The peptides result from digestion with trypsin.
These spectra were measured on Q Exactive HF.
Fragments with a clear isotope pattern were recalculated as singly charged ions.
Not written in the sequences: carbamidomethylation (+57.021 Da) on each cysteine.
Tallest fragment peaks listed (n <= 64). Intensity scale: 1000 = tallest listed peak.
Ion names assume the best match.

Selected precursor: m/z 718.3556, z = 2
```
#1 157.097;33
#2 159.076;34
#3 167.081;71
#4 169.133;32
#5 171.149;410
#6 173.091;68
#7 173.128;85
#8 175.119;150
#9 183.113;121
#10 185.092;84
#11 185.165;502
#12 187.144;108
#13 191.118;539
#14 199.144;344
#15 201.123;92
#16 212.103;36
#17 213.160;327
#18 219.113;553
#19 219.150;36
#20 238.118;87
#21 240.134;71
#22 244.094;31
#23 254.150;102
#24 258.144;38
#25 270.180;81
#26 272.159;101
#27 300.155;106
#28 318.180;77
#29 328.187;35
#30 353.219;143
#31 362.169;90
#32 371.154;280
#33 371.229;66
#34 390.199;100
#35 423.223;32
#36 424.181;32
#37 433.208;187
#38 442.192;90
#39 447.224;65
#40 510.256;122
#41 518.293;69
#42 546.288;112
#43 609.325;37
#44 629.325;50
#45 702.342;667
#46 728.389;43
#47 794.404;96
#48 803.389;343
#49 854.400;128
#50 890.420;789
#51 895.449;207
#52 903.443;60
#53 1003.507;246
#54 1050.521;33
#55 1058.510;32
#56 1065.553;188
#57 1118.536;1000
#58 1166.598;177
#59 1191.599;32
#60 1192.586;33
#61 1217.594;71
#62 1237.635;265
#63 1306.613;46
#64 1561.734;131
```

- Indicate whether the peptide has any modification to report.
  No, nothing to report.

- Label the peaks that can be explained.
  175.119 y_1, 702.342 y_6, 803.389 y_7, 890.420 y_8, 1003.507 y_9, 1118.536 y_10, 1217.594 y_11, 219.113 b_2, 318.180 b_3, 433.208 b_4, 546.288 b_5, 191.118 a_2, 173.128 internal LS-28, 183.113 internal LS-18, 201.123 internal LS, 300.155 internal TPT, 328.187 internal VDL, 362.169 internal FVD

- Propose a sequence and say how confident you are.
  AFVDLSTPTEAER
Match probability: 0.99
Other contenders: nothing close

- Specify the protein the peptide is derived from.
  RRM domain-containing protein (BJF96_g2511, A0A2J8FCL4), residues 92 to 104.

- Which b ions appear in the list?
  b2, b3, b4 and b5.

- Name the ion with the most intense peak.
  The peak at m/z 1118.536 is the ion y_10, which here means the last 10 residues (DLSTPTEAER), charge 1+.

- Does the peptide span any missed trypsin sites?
  The peptide contains none.